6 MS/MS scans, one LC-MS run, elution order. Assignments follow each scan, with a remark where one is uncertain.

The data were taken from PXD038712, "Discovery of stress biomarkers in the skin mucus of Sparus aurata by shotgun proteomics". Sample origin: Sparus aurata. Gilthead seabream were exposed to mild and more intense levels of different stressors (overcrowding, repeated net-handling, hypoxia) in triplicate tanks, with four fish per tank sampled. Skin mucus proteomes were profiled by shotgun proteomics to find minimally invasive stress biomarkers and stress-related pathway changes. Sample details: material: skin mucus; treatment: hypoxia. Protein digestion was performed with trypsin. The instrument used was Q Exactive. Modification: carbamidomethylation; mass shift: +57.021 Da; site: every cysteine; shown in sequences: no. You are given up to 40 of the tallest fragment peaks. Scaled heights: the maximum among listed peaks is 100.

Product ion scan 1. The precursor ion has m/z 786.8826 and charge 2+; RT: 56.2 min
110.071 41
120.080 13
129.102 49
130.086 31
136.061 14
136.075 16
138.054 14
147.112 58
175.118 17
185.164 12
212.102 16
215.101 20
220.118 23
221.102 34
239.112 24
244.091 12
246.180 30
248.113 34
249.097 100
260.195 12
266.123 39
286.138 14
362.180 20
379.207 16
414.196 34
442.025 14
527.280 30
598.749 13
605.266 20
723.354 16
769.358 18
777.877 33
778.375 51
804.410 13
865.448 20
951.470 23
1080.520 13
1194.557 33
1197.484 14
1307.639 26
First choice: QHLNEFSNDELVK (confidence 0.99)
Explained intensity: 68%
Residues the ladder does not order: Q1-H2, S7-L11
Fragment ions: 249.097 = b2-NH3, 147.112 = y1, 778.375 = prec-NH3++, 129.102 = y1-H2O, 110.071 = H immonium, 266.123 = b2, 248.113 = b2-H2O, 1194.557 = y10, 777.877 = prec-H2O++, 130.086 = y1-NH3, 246.180 = y2, 1307.639 = y11, 951.470 = y8, 362.180 = b3-NH3, 605.266 = b5-NH3, 769.358 = b6, 379.207 = b3, 1197.484 = b10-NH3, 1080.520 = y9, 804.410 = y7, 120.080 = F immonium, 598.749 = b10-H2O++, 244.091 = int. NE

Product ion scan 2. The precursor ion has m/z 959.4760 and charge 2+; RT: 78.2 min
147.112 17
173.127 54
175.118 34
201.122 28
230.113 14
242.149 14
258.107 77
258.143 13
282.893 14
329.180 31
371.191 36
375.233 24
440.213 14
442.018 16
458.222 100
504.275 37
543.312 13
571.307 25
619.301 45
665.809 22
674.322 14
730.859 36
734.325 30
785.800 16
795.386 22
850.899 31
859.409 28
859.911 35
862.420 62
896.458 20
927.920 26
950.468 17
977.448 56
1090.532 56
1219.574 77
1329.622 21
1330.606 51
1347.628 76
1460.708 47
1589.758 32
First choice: SLQEIQELDKDDESLR (confidence 0.99)
Explained intensity: 91%
Residues the ladder does not order: S1-L2, S14-L15
Fragment ions: 458.222 = b4, 258.107 = int. QE, 1219.574 = y10, 1347.628 = y11, 862.420 = y7, 1090.532 = y9, 977.448 = y8, 173.127 = a2, 1330.606 = y11-NH3, 1460.708 = y12, 619.301 = y5, 504.275 = y4, 730.859 = y12++, 371.191 = int. LQE, 859.911 = y14++ isotope, 175.118 = y1, 1589.758 = y13, 850.899 = y14-NH3++, 329.180 = b3, 734.325 = y6, 859.409 = y14++, 201.122 = b2, 571.307 = b5, 375.233 = y3, 795.386 = y13++, 665.809 = y11-NH3++, 1329.622 = y11-H2O, 950.468 = prec-H2O++, 230.113 = int. QE-CO, 242.149 = int. LQ, 440.213 = b4-H2O, 674.322 = y11++, 543.312 = a5

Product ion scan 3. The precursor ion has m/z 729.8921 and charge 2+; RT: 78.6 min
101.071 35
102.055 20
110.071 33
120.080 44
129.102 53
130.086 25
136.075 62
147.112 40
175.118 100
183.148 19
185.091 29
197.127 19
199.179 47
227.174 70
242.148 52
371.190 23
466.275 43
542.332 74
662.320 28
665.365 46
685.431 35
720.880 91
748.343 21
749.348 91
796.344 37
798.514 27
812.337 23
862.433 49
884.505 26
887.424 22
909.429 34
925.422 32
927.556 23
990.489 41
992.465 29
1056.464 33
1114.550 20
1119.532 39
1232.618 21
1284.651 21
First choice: EMDREILINVAR (confidence 0.99)
Explained intensity: 30%
Residues the ladder does not order: M2-D3, I8-N9, V10-A11
Fragment ions: 175.118 = y1, 720.880 = prec-H2O++, 542.332 = y9++, 665.365 = y11++, 685.431 = y6, 798.514 = y7, 927.556 = y8, 887.424 = b7, 1284.651 = b11, 102.055 = a1, 1114.550 = b9

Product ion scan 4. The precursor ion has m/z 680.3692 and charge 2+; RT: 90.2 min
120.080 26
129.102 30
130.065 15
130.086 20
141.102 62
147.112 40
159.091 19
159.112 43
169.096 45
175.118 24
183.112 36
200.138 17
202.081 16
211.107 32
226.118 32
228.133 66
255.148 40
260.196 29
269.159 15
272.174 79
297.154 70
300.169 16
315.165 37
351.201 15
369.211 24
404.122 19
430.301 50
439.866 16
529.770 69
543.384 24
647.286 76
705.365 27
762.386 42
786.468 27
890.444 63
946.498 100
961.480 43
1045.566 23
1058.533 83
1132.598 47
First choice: LNSVCNEIGLLK (confidence 0.99)
Explained intensity: 41%
Residues the ladder does not order: L1-N2, N6-E7, G9-L10
Fragment ions: 946.498 = y8, 297.154 = b3-H2O, 228.133 = b2, 430.301 = y4, 1132.598 = y10, 147.112 = y1, 315.165 = b3, 211.107 = b2-NH3, 129.102 = y1-H2O, 260.196 = y2, 786.468 = y7, 543.384 = y5, 1045.566 = y9, 130.086 = y1-NH3, 404.122 = int. CNE, 200.138 = a2
Looks chimeric with: WLPAGAGPQAFSR/2 at m/z 679.35, with 175.118 = y1, 300.169 = b2, 705.365 = y6, 762.386 = y7, 890.444 = y9, 961.480 = y10, 1058.533 = y11

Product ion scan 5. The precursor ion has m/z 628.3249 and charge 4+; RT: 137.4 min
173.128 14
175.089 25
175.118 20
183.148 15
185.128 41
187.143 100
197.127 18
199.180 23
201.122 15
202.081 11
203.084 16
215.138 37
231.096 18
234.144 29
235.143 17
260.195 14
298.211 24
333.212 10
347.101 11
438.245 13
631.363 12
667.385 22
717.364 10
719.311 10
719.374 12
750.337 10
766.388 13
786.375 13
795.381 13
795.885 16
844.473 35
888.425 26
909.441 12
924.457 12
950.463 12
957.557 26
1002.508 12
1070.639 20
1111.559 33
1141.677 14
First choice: TLITVAHTDGNYLGNSWHEILR (confidence 0.60)
Fragment ions: 187.143 = a2, 215.138 = b2, 1111.559 = y9, 667.385 = y5, 175.118 = y1, 197.127 = b2-H2O

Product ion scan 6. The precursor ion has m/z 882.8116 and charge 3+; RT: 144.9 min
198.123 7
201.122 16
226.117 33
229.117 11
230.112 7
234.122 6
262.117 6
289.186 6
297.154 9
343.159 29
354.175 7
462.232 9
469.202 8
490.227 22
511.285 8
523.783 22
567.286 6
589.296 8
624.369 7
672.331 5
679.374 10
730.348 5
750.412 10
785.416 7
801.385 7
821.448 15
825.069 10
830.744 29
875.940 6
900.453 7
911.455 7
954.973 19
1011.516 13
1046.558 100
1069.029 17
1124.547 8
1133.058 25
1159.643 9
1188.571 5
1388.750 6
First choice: DLNFVTISSPLATQIPQAAGAAYAVK (confidence 0.90)
Explained intensity: 66%
Residues the ladder does not order: D1-L2, T6-A12, T13-Q14, P16-Q17, G20-K26
Fragment ions: 1046.558 = y11, 226.117 = int. PQ, 343.159 = b3, 490.227 = b4, 523.783 = y11++, 201.122 = a2, 821.448 = y9, 229.117 = b2, 750.412 = y8, 679.374 = y7, 297.154 = int. PQA, 1159.643 = y12, 462.232 = a4, 589.296 = b5, 511.285 = int. PLATQ, 785.416 = b7-H2O, 198.123 = int. PQ-CO, 230.112 = int. TQ, 624.369 = int. PLATQI, 1388.750 = y14, 262.117 = int. NF, 234.122 = int. NF-CO, 672.331 = b6-H2O